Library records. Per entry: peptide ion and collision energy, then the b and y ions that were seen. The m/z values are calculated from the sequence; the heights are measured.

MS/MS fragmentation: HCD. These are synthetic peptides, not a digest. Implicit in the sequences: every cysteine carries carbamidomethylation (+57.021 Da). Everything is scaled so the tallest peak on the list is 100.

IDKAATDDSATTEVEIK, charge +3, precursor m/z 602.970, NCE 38
147.113 | 100 = y1
229.118 | 47 = b2
260.197 | 50 = y2
389.239 | 10 = y3
428.250 | 9 = b4
459.214 | 11 = b9++
488.308 | 35 = y4
499.287 | 8 = b5
617.350 | 35 = y5
715.362 | 9 = b7
718.398 | 38 = y6
819.446 | 33 = y7
847.410 | 9 = y16++
890.483 | 9 = y8

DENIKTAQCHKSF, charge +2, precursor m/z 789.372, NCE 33
245.077 | 43 = b2
253.118 | 3 = y2
359.120 | 100 = b3
381.213 | 27 = y3
472.204 | 19 = b4
518.272 | 11 = y4
553.774 | 10 = y9++
599.269 | 4 = b10++
610.316 | 6 = y10++
663.317 | 79 = b11++
667.338 | 13 = y11++
678.303 | 12 = y5
701.346 | 9 = b6
706.833 | 23 = b12++
731.859 | 12 = y12++
772.384 | 4 = b7
806.361 | 5 = y6
877.398 | 14 = y7
900.442 | 5 = b8
978.446 | 31 = y8
1060.473 | 5 = b9
1106.541 | 32 = y9
1197.532 | 8 = b10
1219.625 | 4 = y10

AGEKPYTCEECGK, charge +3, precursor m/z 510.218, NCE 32
129.066 | 50 = b2
147.113 | 28 = y1
204.134 | 43 = y2
247.107 | 47 = y4++
364.165 | 90 = y3
391.644 | 30 = y6++
493.208 | 76 = y4
572.226 | 31 = y9++
622.250 | 99 = y5
636.273 | 50 = y10++
646.320 | 63 = b6
700.795 | 19 = y11++
729.305 | 98 = y12++
747.367 | 36 = b7
782.281 | 100 = y6
883.328 | 22 = y7
1143.445 | 87 = y9

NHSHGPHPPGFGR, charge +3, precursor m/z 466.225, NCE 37
175.119 | 38 = y1
252.109 | 30 = b2
267.114 | 3 = b5++
267.145 | 25 = y5++
315.672 | 36 = y6++
339.141 | 6 = b3
436.230 | 21 = y4
461.238 | 4 = y9++
529.768 | 3 = y10++
533.283 | 100 = y5
573.284 | 12 = y11++
630.336 | 84 = y6
864.448 | 6 = y8
921.469 | 11 = y9

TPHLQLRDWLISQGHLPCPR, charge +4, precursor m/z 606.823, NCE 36
175.119 | 7 = y1
199.108 | 6 = b2
265.131 | 4 = y4++
272.172 | 8 = y2
336.167 | 3 = b3
390.203 | 2 = y6++
418.713 | 2 = y7++
432.202 | 4 = y3
449.251 | 2 = b4
526.259 | 2 = y9++
529.255 | 100 = y4
574.304 | 3 = b9++
582.801 | 2 = y10++
630.846 | 4 = b10++
642.339 | 21 = y5
659.348 | 2 = y16+++
687.388 | 2 = b11++
697.042 | 5 = y17+++
732.382 | 2 = y12++
742.729 | 2 = y18+++
779.398 | 7 = y6
823.444 | 4 = b14++
836.420 | 9 = y7
961.521 | 2 = b8
964.478 | 2 = y8
1051.510 | 5 = y9
1164.594 | 2 = y10